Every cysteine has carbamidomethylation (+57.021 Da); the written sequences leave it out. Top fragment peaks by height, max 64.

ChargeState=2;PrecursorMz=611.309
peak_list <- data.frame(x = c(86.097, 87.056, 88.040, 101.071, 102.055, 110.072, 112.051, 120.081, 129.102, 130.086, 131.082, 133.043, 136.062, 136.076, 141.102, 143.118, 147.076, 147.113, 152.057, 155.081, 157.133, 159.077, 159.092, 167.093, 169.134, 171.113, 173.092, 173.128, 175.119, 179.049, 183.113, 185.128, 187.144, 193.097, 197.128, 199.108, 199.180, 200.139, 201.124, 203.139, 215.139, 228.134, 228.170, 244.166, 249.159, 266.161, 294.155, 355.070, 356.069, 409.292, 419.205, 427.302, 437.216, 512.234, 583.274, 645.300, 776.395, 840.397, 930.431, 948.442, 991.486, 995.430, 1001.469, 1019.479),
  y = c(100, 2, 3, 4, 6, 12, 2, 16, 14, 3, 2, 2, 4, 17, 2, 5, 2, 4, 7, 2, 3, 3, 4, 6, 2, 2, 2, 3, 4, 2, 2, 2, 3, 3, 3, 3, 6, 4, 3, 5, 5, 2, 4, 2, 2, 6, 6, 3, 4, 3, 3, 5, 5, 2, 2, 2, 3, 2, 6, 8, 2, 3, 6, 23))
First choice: ELGHPEIGDAIA, fair
Neutral mass: 1220.603 Da
Peaks accounted for: {"203.139": "y2", "437.216": "b4", "776.395": "b7", "948.442": "b9", "1019.479": "b10", "185.128": "y2-H2O", "419.205": "b4-H2O", "645.300": "b6-H2O", "930.431": "b9-H2O", "1001.469": "b10-H2O", "102.055": "a1", "215.139": "a2", "991.486": "a10", "143.118": "LG-CO internal", "171.113": "LG internal", "512.234": "PEIGD internal", "583.274": "PEIGDA internal", "86.097": "imm(L/I)", "88.040": "imm(D)", "110.072": "imm(H)"}

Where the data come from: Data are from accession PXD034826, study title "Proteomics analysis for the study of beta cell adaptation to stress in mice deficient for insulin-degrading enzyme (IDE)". The sample material stems from Mus musculus. Recorded for this sample: strain: NOD; material: pancreatic islets. The sample was digested using trypsin. Data were collected on timsTOF. Where isotope peaks gave a fragment's charge, it was converted to its singly charged m/z.